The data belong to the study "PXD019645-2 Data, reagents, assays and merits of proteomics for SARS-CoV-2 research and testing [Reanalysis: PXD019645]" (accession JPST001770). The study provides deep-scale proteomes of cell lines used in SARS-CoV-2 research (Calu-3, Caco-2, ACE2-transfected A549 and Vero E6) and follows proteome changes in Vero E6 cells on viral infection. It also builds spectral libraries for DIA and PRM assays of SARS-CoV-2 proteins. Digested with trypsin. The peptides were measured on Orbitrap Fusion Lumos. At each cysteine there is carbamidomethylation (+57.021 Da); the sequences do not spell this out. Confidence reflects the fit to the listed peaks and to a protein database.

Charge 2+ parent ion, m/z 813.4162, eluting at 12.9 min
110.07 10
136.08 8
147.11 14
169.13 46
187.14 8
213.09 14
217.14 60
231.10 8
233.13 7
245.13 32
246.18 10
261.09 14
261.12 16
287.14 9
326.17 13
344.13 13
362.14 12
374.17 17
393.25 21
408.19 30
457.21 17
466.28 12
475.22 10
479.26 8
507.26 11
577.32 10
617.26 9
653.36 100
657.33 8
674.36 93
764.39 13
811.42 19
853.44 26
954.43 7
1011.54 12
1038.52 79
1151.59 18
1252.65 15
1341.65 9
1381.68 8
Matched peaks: 147.11 y_1+; 246.18 y_2+; 393.25 y_3+; 653.36 y_5+; 853.44 y_7+; 1038.52 y_9+; 1252.65 y_11+; 1381.68 y_12+; 245.13 b_2+; 374.17 b_3+; 475.22 b_4+; 764.39 y_6-H2O+; 457.21 b_4-H2O+; 217.14 a_2+; 213.09 internal-ET-H2O; 231.10 internal-ET; 233.13 internal-PY-CO; 261.09 internal-ME; 261.12 internal-PY; 344.13 internal-MET-H2O; 362.14 internal-MET; 408.19 internal-PYF; 507.26 internal-PYFV; 136.08 imm(Y)
Proposed sequence: LMETLGQAEPYFVK
Confidence: 99%
Next best: none
Calculated monoisotopic mass: 1624.8171 Da; Precursor mass error: +0.5 ppm; Measured neutral mass: 1624.818 Da; Stretches of unproven order: L1-M2, G6-Q7, A8-E9, P10-Y11